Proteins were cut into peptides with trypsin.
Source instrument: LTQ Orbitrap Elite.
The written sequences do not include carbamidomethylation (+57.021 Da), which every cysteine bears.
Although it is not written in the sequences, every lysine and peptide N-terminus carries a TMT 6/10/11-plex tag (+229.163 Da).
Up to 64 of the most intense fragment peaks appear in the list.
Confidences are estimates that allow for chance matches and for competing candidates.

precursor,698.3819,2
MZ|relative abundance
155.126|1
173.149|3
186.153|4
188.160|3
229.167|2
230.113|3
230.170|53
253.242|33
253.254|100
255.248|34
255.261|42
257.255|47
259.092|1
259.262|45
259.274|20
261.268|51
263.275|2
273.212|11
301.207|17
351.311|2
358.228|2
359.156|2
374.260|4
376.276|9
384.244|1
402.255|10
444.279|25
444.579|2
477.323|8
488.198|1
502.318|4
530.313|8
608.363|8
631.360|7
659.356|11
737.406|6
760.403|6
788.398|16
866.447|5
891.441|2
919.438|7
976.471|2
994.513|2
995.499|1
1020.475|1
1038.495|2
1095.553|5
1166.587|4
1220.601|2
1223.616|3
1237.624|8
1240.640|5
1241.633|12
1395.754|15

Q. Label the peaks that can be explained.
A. cleaved tag = 230.170 | a1+ = 273.212 | b1+ = 301.207 | a2+ = 374.260 | y1+ = 376.276 | b2-H2O+ = 384.244 | b2+ = 402.255 | y2+ = 477.323 | a3+ = 502.318 | b3+ = 530.313 | y3+ = 608.363 | a4+ = 631.360 | b4+ = 659.356 | y4+ = 737.406 | a5+ = 760.403 | b5+ = 788.398 | y5+ = 866.447 | a6+ = 891.441 | b6+ = 919.438 | y6+ = 994.513 | y7+ = 1095.553 | parent+ = 1395.754

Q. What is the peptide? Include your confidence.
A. ATQEEMTK
How sure: confident, 99%
Other candidates: n/a

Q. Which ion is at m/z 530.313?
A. The m/z 530.313 peak is b3+, meaning the first 3 residues (ATQ), charge 1+.

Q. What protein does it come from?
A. Histone deacetylase (MGAL_10B094344, A0A8B6CG13), residues 58 to 65.

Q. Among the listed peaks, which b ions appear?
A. b1, b2, b3, b4, b5 and b6.

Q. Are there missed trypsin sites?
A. None.